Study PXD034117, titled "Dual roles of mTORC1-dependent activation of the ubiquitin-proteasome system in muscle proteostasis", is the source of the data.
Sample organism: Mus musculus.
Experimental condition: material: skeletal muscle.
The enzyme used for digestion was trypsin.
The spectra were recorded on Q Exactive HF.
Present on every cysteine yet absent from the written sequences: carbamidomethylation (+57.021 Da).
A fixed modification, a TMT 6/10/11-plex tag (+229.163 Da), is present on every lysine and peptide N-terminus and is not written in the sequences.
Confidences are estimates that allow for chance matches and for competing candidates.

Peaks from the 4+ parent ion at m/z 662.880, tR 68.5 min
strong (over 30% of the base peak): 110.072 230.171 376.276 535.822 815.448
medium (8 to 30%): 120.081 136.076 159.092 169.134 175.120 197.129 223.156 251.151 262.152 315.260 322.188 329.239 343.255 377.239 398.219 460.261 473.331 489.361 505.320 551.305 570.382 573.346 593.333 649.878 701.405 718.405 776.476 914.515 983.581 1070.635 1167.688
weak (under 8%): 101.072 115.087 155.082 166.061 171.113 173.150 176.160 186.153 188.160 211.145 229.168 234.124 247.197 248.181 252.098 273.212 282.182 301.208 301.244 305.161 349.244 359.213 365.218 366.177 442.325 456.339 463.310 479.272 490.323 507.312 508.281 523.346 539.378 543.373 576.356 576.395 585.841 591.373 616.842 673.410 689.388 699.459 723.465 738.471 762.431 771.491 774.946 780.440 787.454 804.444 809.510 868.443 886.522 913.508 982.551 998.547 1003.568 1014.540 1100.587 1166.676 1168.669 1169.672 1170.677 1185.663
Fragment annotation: 376.276 [y1 +K], 473.331 [y2 +P], 507.312 [y7^2], 1070.635 [y8 +G], 535.822 [y8^2], 1185.663 [y9 +D], 593.333 [y9^2], 649.878 [y10^2 +L], 718.405 [y11^2 +H], 479.272 [y11^3], 774.946 [y12^2 +I], 359.213 [b1 +E], 460.261 [b2 +T], 573.346 [b3 +L], 701.405 [b4 +Q], 815.448 [b5 +N], 914.515 [b6 +V], 1100.587 [b7 +W], 673.410 [a4], 787.454 [a5], 886.522 [a6], 366.177 [internal-HLD], 101.072 [immonium Q], 110.072 [immonium H], 159.092 [immonium W], 230.171 [cleaved tag]
Assignment: ETLQNVWIHLDGPGVMRPK
P(correct): 0.99
Modifications: only the fixed ones
Formula: C114[13C]8H196N30[15N]2O31S
Monoisotopic mass: 2647.4674 Da
Matched intensity: 48%
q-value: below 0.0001
Species: Mus musculus
Order not fixed by the main ion series: P13-R17